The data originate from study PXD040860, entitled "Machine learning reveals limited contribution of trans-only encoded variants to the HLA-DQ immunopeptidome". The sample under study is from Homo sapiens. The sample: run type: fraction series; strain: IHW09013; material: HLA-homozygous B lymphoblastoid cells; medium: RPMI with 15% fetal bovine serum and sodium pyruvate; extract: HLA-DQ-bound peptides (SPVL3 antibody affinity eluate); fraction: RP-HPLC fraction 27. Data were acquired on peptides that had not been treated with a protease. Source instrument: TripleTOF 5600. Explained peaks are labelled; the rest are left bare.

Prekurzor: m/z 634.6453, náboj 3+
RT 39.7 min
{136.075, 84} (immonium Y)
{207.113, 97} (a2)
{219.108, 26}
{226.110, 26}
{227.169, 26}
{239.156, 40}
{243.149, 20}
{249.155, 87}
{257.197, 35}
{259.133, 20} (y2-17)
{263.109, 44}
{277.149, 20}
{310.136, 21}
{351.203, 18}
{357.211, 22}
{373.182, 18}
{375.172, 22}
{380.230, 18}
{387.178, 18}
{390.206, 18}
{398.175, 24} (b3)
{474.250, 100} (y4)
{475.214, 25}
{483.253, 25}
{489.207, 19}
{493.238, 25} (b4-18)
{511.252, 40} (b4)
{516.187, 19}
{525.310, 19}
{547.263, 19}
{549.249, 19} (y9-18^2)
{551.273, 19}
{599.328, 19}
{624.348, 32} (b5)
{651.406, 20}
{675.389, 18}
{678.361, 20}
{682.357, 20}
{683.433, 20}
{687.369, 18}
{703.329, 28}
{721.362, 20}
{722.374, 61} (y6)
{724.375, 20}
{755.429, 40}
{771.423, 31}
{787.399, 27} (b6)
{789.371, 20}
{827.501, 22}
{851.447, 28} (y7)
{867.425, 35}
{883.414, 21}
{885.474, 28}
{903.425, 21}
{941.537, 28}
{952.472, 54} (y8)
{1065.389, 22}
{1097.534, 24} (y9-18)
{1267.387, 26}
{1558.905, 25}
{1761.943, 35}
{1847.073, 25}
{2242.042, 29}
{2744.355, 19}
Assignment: SFYLLYYTEFTPTEK (0.99)
Modifications: none; Molecular formula: C93H128N16O27; Theoretical neutral mass: 1900.9135 Da; Mass error: +0.3 ppm; Intensity explained: 34%; Cleavages seen: 8 of 14; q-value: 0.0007; Protein match: Beta-2-microglobulin (B2M, P61769); Observed mass: 1900.914 Da